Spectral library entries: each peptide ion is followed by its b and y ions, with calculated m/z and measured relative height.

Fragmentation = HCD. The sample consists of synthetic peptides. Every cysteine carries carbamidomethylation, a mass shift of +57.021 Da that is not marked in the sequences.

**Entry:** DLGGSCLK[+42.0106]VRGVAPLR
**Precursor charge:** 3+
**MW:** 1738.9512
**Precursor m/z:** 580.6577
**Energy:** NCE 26
Product m/z|rel. int.|Annotation
756.427|100|y14²⁺
727.917|16|y13²⁺
699.406|9|y12²⁺
655.890|10|y11²⁺
575.875|5|y10²⁺
519.333|4|y9²⁺
434.280|2|y8²⁺
384.746|1|y7²⁺
343.161|1|b4
286.140|2|b3
229.118|8|b2
$$$$

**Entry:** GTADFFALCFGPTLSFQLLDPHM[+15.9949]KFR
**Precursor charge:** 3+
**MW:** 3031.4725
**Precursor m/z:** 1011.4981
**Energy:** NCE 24
Product m/z|rel. int.|Annotation
1271.143|44|y21²⁺
1197.609|78|y20²⁺
1162.090|67|y19²⁺
1105.548|100|y18²⁺
1025.533|67|y17²⁺
951.998|78|y16²⁺
923.488|33|y15²⁺
831.429|33|y6
823.398|11|b8
710.314|22|b7
639.277|22|b6
492.209|22|b5
345.140|22|b4
$$$$

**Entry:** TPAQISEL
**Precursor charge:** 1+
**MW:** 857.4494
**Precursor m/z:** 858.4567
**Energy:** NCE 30
Product m/z|rel. int.|Annotation
757.409|8|y7
727.362|8|b7
598.320|11|b6
511.287|38|b5
461.261|6|y4
398.203|100|b4
348.177|8|y3
270.145|18|b3
199.108|16|b2
132.102|6|y1
$$$$

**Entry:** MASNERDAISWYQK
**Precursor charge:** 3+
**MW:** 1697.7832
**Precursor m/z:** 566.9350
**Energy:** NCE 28
Product m/z|rel. int.|Annotation
988.452|1|b9
895.467|1|y7
875.368|6|b8
824.430|2|y6
784.379|100|y13²⁺
748.860|98|y12²⁺
711.346|17|y5
705.344|8|y11²⁺
648.323|3|y10²⁺
624.314|4|y4
583.801|2|y9²⁺
438.235|6|y3
290.117|1|b3
275.171|4|y2
203.085|15|b2
147.113|4|y1
$$$$

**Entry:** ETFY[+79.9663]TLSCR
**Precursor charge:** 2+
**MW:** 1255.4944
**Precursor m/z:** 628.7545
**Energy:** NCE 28
Product m/z|rel. int.|Annotation
1127.459|2|y8
1026.411|41|y7
879.343|90|y6
636.313|100|y5
621.196|2|b4
564.233|13|y8²⁺
535.266|46|y4
513.709|89|y7²⁺
422.182|79|y3
335.150|19|y2
231.098|8|b2
175.119|13|y1
$$$$

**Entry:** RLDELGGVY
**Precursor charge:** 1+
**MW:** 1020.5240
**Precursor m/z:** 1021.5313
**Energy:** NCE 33
Product m/z|rel. int.|Annotation
840.457|24|b8
741.389|13|b7
684.367|11|b6
627.346|8|b5
514.262|36|b4
385.219|100|b3
270.192|13|b2
182.081|1|y1
$$$$

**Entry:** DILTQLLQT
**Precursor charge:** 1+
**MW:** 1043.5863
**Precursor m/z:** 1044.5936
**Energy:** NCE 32
Product m/z|rel. int.|Annotation
797.477|9|b7
684.393|86|b6
602.351|2|y5
571.309|67|b5
474.292|2|y4
443.250|51|b4
361.208|4|y3
342.202|100|b3
248.124|16|y2
229.118|94|b2
$$$$

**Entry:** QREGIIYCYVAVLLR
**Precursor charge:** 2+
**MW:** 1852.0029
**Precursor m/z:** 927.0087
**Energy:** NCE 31
Product m/z|rel. int.|Annotation
1678.899|69|b14
1568.850|49|y13
1452.730|16|b12
1439.808|49|y12
1269.702|55|y10
1156.618|82|y9
993.555|18|y8
833.524|15|y7
726.869|15|b12²⁺
677.335|55|b11²⁺
641.816|18|b10²⁺
592.282|15|b9²⁺
401.287|19|y3
285.167|15|b2
175.119|100|y1
$$$$

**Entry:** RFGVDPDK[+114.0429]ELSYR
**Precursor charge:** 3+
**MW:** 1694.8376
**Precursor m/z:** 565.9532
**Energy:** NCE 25
Product m/z|rel. int.|Annotation
1024.506|2|y7
909.479|4|y6
787.373|11|b7
679.839|1|b11²⁺
668.331|6|y10²⁺
667.341|23|y5
636.323|3|b10²⁺
618.796|2|y9²⁺
579.781|5|b9²⁺
575.294|75|b5
561.283|100|y8²⁺
538.298|19|y4
515.259|5|b8²⁺
460.267|6|b4
455.243|14|y6²⁺
425.214|14|y3
338.182|2|y2
175.119|3|y1
$$$$

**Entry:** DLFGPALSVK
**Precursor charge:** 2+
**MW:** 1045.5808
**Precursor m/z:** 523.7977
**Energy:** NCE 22
Product m/z|rel. int.|Annotation
818.477|100|y8
714.382|2|b7
671.409|89|y7
614.387|35|y6
466.284|3|y9²⁺
446.297|2|y4
433.208|14|b4
409.742|85|y8²⁺
376.187|23|b3
336.208|1|y7²⁺
333.213|8|y3
307.697|14|y6²⁺
246.181|2|y2
229.118|99|b2
147.113|3|y1
$$$$

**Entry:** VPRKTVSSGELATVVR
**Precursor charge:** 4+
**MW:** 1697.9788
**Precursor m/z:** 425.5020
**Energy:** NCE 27
Product m/z|rel. int.|Annotation
1041.569|4|b10
768.473|2|b7
713.407|4|b14²⁺
681.441|3|b6
663.872|3|b13²⁺
613.349|17|b12²⁺
582.372|3|b5
577.830|67|b11²⁺
545.341|22|y5
521.288|100|b10²⁺
481.325|2|b4
474.303|78|y4
456.767|10|b9²⁺
442.917|3|b13³⁺
428.256|3|b8²⁺
384.740|1|b7²⁺
373.256|34|y3
353.230|1|b3
341.224|3|b6²⁺
291.690|2|b5²⁺
274.187|32|y2
273.174|2|y5²⁺
237.655|7|y4²⁺
197.128|2|b2
187.132|2|y3²⁺
175.119|14|y1
$$$$

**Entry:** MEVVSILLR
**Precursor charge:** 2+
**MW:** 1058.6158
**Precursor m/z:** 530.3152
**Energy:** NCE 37
Product m/z|rel. int.|Annotation
928.583|19|y8
799.540|63|y7
700.472|65|y6
601.403|68|y5
514.371|10|y4
401.287|10|y3
360.159|18|b3
288.203|5|y2
261.090|100|b2
175.119|21|y1
$$$$

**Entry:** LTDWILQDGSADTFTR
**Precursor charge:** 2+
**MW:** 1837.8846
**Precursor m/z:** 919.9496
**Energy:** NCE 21
Product m/z|rel. int.|Annotation
1624.760|3|y14
1563.733|1|b14
1509.733|4|y13
1416.664|3|b13
1323.654|25|y12
1315.616|4|b12
1210.570|100|y11
1200.589|3|b11
1129.552|4|b10
1097.486|70|y10
1042.520|4|b9
985.499|17|b8
969.427|61|y9
870.472|20|b7
863.408|3|y15²⁺
854.400|41|y8
812.884|10|y14²⁺
797.379|10|y7
755.370|11|y13²⁺
742.413|30|b6
710.347|15|y6
662.331|2|y12²⁺
639.310|14|y5
629.329|59|b5
605.789|2|y11²⁺
524.283|12|y4
516.245|42|b4
423.235|7|y3
330.166|9|b3
276.167|8|y2
215.139|3|b2
175.119|4|y1
$$$$